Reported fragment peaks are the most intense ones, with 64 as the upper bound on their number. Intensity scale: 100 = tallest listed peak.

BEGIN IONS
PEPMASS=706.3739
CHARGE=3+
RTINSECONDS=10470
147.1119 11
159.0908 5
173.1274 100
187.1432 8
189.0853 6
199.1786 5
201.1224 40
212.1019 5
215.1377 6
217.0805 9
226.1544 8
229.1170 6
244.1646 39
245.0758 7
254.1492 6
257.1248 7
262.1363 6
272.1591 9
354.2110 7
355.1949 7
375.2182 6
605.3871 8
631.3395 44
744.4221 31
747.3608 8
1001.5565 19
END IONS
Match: VATISAGNDTSVGSLIANAIDK [0.90]
Modified residues: none | Chemical formula: C89H153N25O34 | Explained intensity: 86% | Backbone bonds with an ion: 7 of 21 | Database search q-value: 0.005
Fragment annotation: 147.1119 = y1+, 173.1274 = int. IS-CO, 187.1432 = int. TI-CO, 189.0853 = int. TS, 201.1224 = int. IS, 215.1377 = int. TI, 217.0805 = int. DT, 229.1170 = int. ID, 244.1646 = a3+, 254.1492 = b3-H2O+, 257.1248 = int. ANA, 262.1363 = y2+, 272.1591 = b3+, 375.2182 = y3+, 631.3395 = y6+, 744.4221 = y7+, 1001.5565 = y10+

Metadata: Shipboard incubation experiments with natural coastal Antarctic phytoplankton communities tested whether zinc, iron and vitamin B12 limit growth. Seawater was amended with iron, zinc, B12, combinations, or the iron chelator desferrioxamine B, and the biomass was analysed by metaproteomics to detect zinc and iron stress proteins. Conditions of this sample: organism: marine phytoplankton community (marine metagenome); material: seawater particulate biomass on GFF filter; setting: coastal Antarctic surface ocean, shipboard incubation; treatment: iron + zinc. The proteins underwent trypsin digestion. Spectrometer: Orbitrap Fusion.